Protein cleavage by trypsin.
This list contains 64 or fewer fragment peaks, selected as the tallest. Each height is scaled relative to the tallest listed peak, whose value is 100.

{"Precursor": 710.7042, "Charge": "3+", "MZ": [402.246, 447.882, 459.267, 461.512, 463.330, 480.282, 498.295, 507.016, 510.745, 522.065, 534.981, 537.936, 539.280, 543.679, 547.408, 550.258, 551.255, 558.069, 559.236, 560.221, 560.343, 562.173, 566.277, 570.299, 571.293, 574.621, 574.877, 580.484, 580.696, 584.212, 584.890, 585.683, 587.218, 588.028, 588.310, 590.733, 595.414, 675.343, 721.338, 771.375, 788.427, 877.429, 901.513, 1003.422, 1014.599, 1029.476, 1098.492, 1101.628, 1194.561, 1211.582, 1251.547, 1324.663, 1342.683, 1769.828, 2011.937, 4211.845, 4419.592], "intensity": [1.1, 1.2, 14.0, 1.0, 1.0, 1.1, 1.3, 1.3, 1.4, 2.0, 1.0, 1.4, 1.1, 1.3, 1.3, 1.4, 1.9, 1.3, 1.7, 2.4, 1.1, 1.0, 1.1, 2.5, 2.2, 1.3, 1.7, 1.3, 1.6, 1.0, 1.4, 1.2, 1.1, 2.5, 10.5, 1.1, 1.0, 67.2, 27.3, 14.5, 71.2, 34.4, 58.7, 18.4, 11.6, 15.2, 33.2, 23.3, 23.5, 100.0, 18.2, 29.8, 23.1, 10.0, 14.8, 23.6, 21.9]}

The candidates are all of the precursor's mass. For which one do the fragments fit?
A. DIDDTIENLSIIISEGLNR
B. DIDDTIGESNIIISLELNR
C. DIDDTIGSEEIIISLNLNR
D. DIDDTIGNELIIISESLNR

A fits best.

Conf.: firm, 99%
Explained peaks:
b11-H2O 1211.582
y7 788.427
y6 675.343
y8 901.513
b10-H2O 1098.492
b12-H2O 1324.663
y10 1101.628
b12 1342.683
b9 1029.476
y4 459.267
y9 1014.599
y5 588.310
y5-H2O 570.299
b5 560.221
y3 402.246